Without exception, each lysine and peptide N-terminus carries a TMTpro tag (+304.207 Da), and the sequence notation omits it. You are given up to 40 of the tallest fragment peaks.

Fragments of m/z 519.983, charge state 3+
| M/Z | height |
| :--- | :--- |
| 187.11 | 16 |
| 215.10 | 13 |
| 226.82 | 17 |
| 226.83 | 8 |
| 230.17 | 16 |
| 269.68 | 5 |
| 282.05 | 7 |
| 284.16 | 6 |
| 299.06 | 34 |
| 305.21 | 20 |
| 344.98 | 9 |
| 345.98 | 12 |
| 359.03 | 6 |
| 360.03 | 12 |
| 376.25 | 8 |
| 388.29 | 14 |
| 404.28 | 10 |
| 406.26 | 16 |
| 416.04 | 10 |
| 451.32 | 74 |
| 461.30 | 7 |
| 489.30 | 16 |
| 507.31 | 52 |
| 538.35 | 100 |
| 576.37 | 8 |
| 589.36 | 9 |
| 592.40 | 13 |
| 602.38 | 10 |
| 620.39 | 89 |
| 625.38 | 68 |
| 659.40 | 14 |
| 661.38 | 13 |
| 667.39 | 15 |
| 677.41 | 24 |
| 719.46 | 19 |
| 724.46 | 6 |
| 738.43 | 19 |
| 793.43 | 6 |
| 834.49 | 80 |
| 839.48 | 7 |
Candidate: TTLVDVSSK
Match probability: 0.99
Formula: C56[13C]14H122N12[15N]4O22 | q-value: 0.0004 | Source protein: Uncharacterized protein (Bd1948, Q6MLQ9) | Protein positions: 30-38 | Protein's organism: Bdellovibrio bacteriovorus | Precursor neutral mass: 1556.927 Da
Interpreted peaks: 187.11 (int. VS); 215.10 (int. VD); 269.68 (y2(2+)); 305.21 (whole tag); 406.26 (b1); 451.32 (y1); 489.30 (b2-H2O); 507.31 (b2); 538.35 (y2); 592.40 (a3); 602.38 (b3-H2O); 620.39 (b3); 625.38 (y3); 719.46 (b4); 724.46 (y4); 834.49 (b5); 839.48 (y5)

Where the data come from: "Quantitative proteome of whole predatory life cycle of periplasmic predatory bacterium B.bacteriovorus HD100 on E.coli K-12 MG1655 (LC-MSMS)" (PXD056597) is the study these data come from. Biological source: Bdellovibrio bacteriovorus HD100. The sample: strain: HD100 and K-12 MG1655; material: cell pellet; genotype: wild type; medium: Ca/HEPES buffer. The sample was digested using trypsin. The instrument in this experiment was Orbitrap Fusion Lumos.